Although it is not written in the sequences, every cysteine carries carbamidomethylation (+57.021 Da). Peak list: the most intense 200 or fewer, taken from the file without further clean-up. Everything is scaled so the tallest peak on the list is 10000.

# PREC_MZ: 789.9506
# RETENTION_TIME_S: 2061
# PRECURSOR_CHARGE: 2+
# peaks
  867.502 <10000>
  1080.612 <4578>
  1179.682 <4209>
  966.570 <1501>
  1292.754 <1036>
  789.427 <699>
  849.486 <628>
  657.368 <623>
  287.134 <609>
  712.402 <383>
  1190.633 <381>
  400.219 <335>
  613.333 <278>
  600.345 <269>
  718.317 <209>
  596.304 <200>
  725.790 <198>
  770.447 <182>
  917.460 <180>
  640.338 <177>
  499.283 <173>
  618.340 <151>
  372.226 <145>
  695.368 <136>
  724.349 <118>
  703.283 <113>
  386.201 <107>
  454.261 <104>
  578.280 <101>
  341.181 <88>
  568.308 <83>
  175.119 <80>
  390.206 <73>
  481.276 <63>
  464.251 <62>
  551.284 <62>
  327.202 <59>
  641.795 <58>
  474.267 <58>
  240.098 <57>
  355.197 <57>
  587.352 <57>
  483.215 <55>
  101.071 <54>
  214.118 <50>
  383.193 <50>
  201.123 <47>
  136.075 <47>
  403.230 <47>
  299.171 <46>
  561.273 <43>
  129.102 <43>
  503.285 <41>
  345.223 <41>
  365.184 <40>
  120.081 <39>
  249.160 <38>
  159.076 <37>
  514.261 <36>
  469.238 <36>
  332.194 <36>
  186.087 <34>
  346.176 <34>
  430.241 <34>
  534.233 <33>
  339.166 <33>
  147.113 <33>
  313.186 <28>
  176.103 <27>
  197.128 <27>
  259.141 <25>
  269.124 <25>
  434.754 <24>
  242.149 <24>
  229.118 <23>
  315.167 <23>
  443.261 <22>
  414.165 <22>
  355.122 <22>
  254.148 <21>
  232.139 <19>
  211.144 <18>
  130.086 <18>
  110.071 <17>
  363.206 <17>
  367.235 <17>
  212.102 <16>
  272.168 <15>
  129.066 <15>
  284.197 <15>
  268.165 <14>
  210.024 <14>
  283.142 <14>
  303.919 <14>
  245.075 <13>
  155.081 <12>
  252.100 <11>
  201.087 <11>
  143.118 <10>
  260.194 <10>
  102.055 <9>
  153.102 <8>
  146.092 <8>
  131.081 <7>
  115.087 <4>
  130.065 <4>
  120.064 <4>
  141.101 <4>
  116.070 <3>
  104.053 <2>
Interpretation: TGQIVNVPIGPGTLGR (99%)
Monoisotopic mass: 1577.8889 Da; Mass error: -1.5 ppm; Cleavages seen: 12 of 15; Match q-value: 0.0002; Observed mass: 1577.887 Da; Order taken from the database: T1-G2, P11-T13
Peak assignments: 101.071 = imm(Q), 131.081 = a2, 155.081 = internal-GP, 159.076 = b2, 175.119 = y1, 186.087 = internal-GQ, 197.128 = internal-VP, 211.144 = internal-PI, 212.102 = internal-GPG, 214.118 = internal-VN, 232.139 = y2, 242.149 = internal-QI, 259.141 = a3, 268.165 = internal-PIG, 269.124 = b3-H2O, 287.134 = b3, 299.171 = internal-GQI, 313.186 = internal-VNV, 327.202 = internal-IVN, 345.223 = y3, 367.235 = internal-VPIG, 372.226 = a4, 383.193 = b4-NH3, 400.219 = b4, 481.276 = b5-H2O, 499.283 = b5, 596.304 = b6-NH3, 600.345 = y6, 613.333 = b6, 640.338 = y7-NH3, 657.368 = y7, 695.368 = b7-NH3, 712.402 = b7, 770.447 = y8, 849.486 = y9-H2O, 867.502 = y9, 966.570 = y10, 1080.612 = y11, 1179.682 = y12, 1292.754 = y13

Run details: Sampled organism(s): Polytomella sp. SAG 198.80. Conditions of this sample: strain: SAG 198.80; material: cells; medium: HBP medium with butyrate (1 gC/L); time: exponential growth phase. The digestion used trypsin. Instrument for these spectra: Q Exactive HF.